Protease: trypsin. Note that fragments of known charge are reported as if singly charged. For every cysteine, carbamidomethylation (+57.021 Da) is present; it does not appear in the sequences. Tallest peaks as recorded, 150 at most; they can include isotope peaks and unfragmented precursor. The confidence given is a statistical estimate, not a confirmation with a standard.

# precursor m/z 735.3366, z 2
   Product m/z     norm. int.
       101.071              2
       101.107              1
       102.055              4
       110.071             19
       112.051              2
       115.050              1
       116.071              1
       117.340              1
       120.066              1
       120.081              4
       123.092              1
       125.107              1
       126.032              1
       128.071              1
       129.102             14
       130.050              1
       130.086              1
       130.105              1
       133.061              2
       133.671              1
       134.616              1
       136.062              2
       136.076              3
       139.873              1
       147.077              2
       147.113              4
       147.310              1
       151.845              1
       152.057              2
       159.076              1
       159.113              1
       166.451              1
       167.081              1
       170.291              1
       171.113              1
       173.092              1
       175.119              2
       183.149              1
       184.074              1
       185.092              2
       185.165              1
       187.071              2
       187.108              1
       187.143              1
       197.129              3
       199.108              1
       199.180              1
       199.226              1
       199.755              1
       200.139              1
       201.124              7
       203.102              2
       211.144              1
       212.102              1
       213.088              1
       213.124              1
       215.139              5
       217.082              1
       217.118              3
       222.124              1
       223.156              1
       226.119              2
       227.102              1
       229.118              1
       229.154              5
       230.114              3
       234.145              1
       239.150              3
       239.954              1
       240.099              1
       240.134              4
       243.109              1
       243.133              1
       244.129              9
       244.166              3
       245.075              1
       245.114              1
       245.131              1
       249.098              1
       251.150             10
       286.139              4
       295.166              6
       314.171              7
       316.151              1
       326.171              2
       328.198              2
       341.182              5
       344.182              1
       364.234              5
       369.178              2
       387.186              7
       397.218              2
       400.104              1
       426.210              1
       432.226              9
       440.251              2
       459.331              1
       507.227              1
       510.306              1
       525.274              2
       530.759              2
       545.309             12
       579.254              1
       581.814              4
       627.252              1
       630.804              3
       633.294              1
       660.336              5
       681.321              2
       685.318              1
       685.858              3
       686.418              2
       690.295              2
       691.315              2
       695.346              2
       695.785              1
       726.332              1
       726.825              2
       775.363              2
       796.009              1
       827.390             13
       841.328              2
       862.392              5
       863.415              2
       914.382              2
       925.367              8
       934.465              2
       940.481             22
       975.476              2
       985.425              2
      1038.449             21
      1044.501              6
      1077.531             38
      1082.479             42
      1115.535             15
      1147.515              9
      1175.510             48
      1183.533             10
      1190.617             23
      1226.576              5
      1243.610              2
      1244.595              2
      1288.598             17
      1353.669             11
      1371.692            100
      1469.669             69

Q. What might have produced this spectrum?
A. KQAS(ph)LSDDIHLY
Probability: 0.99

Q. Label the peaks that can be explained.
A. 101.071 imm Q, 101.107 a1, 110.071 imm H, 136.076 imm Y, 201.124 internal LS, 223.156 internal IH-28, 229.118 internal DI, 239.150 b2-18, 240.134 b2-17, 251.150 internal IH, 295.166 y2, 316.151 internal LSD, 328.198 b3, 364.234 internal IHL, 397.218 b4-98, 432.226 y3, 510.306 b5-98, 545.309 y4, 579.254 b10-18^2, 660.336 y5, 726.332 prec-18^2, 726.825 prec-17^2, 775.363 y6, 827.390 b8-98, 862.392 y7, 925.367 b8, 940.481 b9-98, 975.476 y8, 1038.449 b9, 1044.501 y9-98, 1077.531 b10-98, 1115.535 y10-98, 1147.515 a10, 1175.510 b10, 1190.617 b11-98, 1288.598 b11, 1469.669 prec

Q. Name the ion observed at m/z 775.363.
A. m/z 775.363 represents y6, namely the last 6 residues (DDIHLY), charge 1+.

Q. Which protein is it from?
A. Uncharacterized protein (A0A913XAP5), residues 887 to 898.

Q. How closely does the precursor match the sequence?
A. The calculated m/z equals 735.3372; accordingly, the error equals -0.9 ppm.